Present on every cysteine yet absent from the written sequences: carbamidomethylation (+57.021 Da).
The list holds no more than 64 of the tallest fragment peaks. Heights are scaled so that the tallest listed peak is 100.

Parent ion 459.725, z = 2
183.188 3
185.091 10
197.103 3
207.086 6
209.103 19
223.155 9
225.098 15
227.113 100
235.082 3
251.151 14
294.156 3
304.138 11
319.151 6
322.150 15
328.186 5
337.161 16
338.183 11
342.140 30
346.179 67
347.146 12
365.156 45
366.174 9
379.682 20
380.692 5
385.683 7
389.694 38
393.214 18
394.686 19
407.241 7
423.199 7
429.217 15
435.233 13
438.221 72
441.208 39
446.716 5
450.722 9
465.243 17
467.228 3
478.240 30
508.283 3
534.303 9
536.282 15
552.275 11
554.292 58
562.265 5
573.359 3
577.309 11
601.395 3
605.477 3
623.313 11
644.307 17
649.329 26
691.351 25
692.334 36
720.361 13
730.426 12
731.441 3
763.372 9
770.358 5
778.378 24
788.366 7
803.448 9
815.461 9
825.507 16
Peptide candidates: {"[Carbamyl]-PSHLVDAH": 0.99}
Modifications: carbamylation on the N-terminus
Molecular formula: C39H59N13O13
Calculated mass: 917.4355 Da
Protein's organism: Homo sapiens
Order not fixed by the main ion series: none
Peak annotations: 227.113: y2, 346.179: y6^2, 554.292: y5, 365.156: b3, 441.208: y4, 389.694: y7^2, 692.334: b6, 342.140: y3, 478.240: b4, 691.351: y6, 778.378: y7, 209.103: y2-H2O, 465.243: internal HLVD, 337.161: a3, 225.098: internal SH, 536.282: y5-H2O, 251.151: internal HL, 347.146: b3-H2O, 338.183: internal SHL, 577.309: b5, 763.372: b7, 223.155: internal HL-CO, 450.722: p-H2O^2, 423.199: y4-H2O, 207.086: internal SH-H2O, 380.692: y7-H2O^2, 328.186: internal LVD, 197.103: internal SH-CO

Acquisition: The sample was prepared from Homo sapiens. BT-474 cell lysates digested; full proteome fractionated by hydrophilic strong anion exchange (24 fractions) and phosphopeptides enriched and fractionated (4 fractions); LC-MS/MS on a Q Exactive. Fragmentation mode: HCD.